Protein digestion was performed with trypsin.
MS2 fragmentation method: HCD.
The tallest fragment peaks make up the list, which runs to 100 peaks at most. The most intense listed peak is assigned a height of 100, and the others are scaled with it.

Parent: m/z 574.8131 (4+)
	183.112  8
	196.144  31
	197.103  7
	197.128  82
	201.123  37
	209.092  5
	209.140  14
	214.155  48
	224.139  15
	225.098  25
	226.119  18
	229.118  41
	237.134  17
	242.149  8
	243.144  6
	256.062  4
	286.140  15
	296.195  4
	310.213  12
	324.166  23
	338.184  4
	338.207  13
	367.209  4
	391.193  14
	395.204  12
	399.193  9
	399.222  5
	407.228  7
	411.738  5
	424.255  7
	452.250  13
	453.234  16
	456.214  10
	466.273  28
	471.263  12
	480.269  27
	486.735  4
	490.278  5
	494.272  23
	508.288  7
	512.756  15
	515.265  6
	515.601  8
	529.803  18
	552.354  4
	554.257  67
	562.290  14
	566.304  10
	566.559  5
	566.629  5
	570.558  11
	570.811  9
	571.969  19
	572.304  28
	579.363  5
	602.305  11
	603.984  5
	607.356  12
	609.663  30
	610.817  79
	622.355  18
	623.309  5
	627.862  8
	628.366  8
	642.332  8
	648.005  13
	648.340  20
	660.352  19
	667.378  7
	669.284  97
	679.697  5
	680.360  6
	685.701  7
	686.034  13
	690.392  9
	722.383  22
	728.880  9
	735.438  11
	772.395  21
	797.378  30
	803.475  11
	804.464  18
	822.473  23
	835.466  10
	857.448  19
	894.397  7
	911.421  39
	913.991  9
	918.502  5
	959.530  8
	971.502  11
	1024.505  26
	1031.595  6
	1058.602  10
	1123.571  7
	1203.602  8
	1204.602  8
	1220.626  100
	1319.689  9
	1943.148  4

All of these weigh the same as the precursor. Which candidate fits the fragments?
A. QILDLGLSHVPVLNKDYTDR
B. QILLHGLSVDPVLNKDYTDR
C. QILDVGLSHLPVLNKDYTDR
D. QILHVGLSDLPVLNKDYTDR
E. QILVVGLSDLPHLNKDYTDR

Candidate A: QILDLGLSHVPVLNKDYTDR. Matched b and y ions per candidate: 26 for A, 17 for B, 19 for C, 17 for D and 13 for E.

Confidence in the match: 99%
Fragment assignments: 391.19 -> y3 | 554.26 -> y4 | 669.28 -> y5 | 797.38 -> y6 | 399.19 -> y6++ | 911.42 -> y7 | 456.21 -> y7++ | 1024.51 -> y8 | 512.76 -> y8++ | 1123.57 -> y9 | 562.29 -> y9++ | 1220.63 -> y10 | 610.82 -> y10++ | 1319.69 -> y11 | 660.35 -> y11++ | 728.88 -> y12++ | 772.40 -> y13++ | 515.27 -> y13+++ | 857.45 -> y15++ | 571.97 -> y15+++ | 913.99 -> y16++ | 609.66 -> y16+++ | 971.50 -> y17++ | 648.01 -> y17+++ | 685.70 -> y18+++ | 242.15 -> b2 | 894.40 -> y7-NH3 | 1203.60 -> y10-NH3 | 602.31 -> y10-NH3++ | 224.14 -> b2-H2O | 338.21 -> b3-NH3 | 452.25 -> b4-H2O | 453.23 -> b4-NH3 | 622.36 -> b6-H2O | 735.44 -> b7-H2O | 822.47 -> b8-H2O | 959.53 -> b9-H2O | 480.27 -> b9-H2O++ | 1058.60 -> b10-H2O | 529.80 -> b10-H2O++ | 627.86 -> b12-H2O++ | 214.16 -> a2 | 570.56 -> precursor-NH3++++ | 183.11 -> int. LS-H2O | 197.10 -> int. SH-CO | 197.13 -> int. VP | 201.12 -> int. LS | 209.14 -> int. HV-CO | 225.10 -> int. SH | 229.12 -> int. LD | 237.13 -> int. HV | 243.14 -> int. NK | 286.14 -> int. DLG | 296.20 -> int. VPV | 310.21 -> int. PVL | 324.17 -> int. SHV | 338.18 -> int. LSH | 395.20 -> int. GLSH | 399.22 -> int. LDLG | 424.26 -> int. PVLN | 667.38 -> int. PVLNKD | 515.60 -> y13+++ isotope | 570.81 -> precursor-NH3++++ isotope | 572.30 -> y15+++ isotope | 628.37 -> b12-H2O++ isotope | 648.34 -> y17+++ isotope | 686.03 -> y18+++ isotope | 1204.60 -> y10-NH3 isotope